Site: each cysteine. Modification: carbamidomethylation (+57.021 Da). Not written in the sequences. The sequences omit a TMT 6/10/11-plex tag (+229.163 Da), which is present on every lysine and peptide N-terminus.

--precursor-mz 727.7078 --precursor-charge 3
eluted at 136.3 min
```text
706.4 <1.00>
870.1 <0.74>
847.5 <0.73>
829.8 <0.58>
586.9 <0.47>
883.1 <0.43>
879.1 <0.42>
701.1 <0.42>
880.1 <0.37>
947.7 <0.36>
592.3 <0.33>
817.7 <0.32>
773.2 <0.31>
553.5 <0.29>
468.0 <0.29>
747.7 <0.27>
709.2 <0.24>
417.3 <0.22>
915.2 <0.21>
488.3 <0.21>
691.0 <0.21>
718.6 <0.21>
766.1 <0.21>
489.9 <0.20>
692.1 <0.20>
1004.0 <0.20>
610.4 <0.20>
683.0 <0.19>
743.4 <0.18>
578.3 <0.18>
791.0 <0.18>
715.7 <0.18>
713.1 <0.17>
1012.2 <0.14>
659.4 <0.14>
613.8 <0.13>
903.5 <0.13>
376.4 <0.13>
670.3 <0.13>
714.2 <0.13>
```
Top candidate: LTDLASQM[Oxidation]AEM[Oxidation]QLAELR
P(correct): 0.60
Runners-up: another sequence or form, 0.40
Measured neutral mass: 2180.102 Da
Identified fragments:
```text
706.4 <1.00> (unknown)
870.1 <0.74> (unknown)
847.5 <0.73> (b13++)
829.8 <0.58> (unknown)
586.9 <0.47> (unknown)
883.1 <0.43> (b14++)
879.1 <0.42> (unknown)
701.1 <0.42> (unknown)
880.1 <0.37> (unknown)
947.7 <0.36> (b15++)
592.3 <0.33> (unknown)
817.7 <0.32> (unknown)
773.2 <0.31> (unknown)
553.5 <0.29> (b8++)
468.0 <0.29> (unknown)
747.7 <0.27> (unknown)
709.2 <0.24> (unknown)
417.3 <0.22> (y3)
915.2 <0.21> (unknown)
488.3 <0.21> (y4)
691.0 <0.21> (unknown)
718.6 <0.21> (unknown)
766.1 <0.21> (unknown)
489.9 <0.20> (unknown)
692.1 <0.20> (unknown)
1004.0 <0.20> (b16++)
610.4 <0.20> (unknown)
683.0 <0.19> (unknown)
743.4 <0.18> (b5)
578.3 <0.18> (unknown)
791.0 <0.18> (b12++)
715.7 <0.18> (unknown)
713.1 <0.17> (unknown)
1012.2 <0.14> (unknown)
659.4 <0.14> (unknown)
613.8 <0.13> (unknown)
903.5 <0.13> (unknown)
376.4 <0.13> (unknown)
670.3 <0.13> (unknown)
714.2 <0.13> (unknown)
```

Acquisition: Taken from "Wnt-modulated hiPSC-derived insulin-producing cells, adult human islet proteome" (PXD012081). Sample source (organism): Homo sapiens. Recorded for this sample: run type: fraction series; material: hiPSC-derived pancreatic endocrine cells and adult pancreatic islets (mixed in TMT pool); extract: basic pH reversed-phase peptide fraction. Proteolysis: trypsin. Which instrument and fragmentation? Orbitrap Fusion and CID. Fragment m/z values are accurate only to about 0.5.